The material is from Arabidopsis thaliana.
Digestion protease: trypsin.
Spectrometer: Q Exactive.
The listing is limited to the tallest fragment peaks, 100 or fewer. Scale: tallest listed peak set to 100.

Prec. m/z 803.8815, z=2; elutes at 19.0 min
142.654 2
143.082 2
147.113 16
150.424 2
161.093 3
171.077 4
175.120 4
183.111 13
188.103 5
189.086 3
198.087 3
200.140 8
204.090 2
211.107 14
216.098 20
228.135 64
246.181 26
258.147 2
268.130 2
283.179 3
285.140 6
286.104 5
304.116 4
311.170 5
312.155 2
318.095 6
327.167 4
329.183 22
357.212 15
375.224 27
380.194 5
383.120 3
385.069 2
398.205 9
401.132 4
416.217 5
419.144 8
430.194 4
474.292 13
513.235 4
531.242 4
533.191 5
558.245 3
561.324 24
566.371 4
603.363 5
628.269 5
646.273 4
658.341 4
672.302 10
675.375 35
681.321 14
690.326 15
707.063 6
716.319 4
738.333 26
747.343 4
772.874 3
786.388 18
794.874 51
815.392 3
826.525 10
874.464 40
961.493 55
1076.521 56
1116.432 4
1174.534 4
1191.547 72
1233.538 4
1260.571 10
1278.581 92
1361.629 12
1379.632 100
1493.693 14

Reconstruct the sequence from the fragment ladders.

The precursor at m/z 803.8815 with charge 2+ has a neutral mass of 1605.748 Da.

y series, C-terminal residue first, counted from water plus a proton (19.018):
y1 147.113: +128.095 = K
y2 246.181: +99.068 = V
y3 375.224: +129.043 = E
y4 474.292: +99.068 = V
y5 561.324: +87.032 = S
y6 675.375: +114.051 = N
y8 874.464: +199.089 = a gap that may be A + Q (this step gives no order)
y9 961.493: +87.029 = S
y10 1076.521: +115.028 = D
y11 1191.547: +115.026 = D
y12 1278.581: +87.034 = S
y13 1379.632: +101.051 = T
y14 1493.693: +114.061 = N
From the last y ion up to MH+: 113.06 = L/I

b ladder, starting at 1.007 for a proton, read from the N-terminus:
b2 228.135: +227.128 = a gap that may be A + R, or L/I + N, or Q + V (this step gives no order)
b3 329.183: +101.048 = T
b4 416.217: +87.034 = S
b5 531.242: +115.025 = D
b6 646.273: +115.031 = D

Sequence with mass gaps: LNTSDDS[199.089 Da]NSVEVK. Mass does not tell L from I, so L stands for either.

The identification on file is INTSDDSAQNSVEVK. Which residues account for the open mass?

199.089 = AQ (calculated 199.096)
The peptide's calculated mass is 1605.748 Da.

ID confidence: 0.99
Peaks accounted for:
- y1, 147.113
- y2, 246.181
- y3, 375.224
- y4, 474.292
- y5, 561.324
- y6, 675.375
- y8, 874.464
- y9, 961.493
- y10, 1076.521
- y11, 1191.547
- y12, 1278.581
- y13, 1379.632
- y13++, 690.326
- y14, 1493.693
- y14++, 747.343
- b2, 228.135
- b3, 329.183
- b4, 416.217
- b5, 531.242
- b6, 646.273
- y3-H2O, 357.212
- y6-NH3, 658.341
- y11-NH3, 1174.534
- y12-H2O, 1260.571
- y13-H2O, 1361.629
- y13-H2O++, 681.321
- y14-H2O++, 738.333
- b2-NH3, 211.107
- b3-H2O, 311.170
- b3-NH3, 312.155
- b4-H2O, 398.205
- b5-H2O, 513.235
- b11-NH3, 1116.432
- a2, 200.140
- prec-H2O++, 794.874
- internal-TS-CO, 161.093
- internal-TS-H2O, 171.077
- internal-NT-CO, 188.103
- internal-TS, 189.086
- internal-NT-H2O, 198.087
- internal-NT, 216.098
- internal-TSD-H2O, 286.104
- internal-TSD, 304.116
- internal-SDD, 318.095
- internal-TSDD, 419.144
- internal-NSVE, 430.194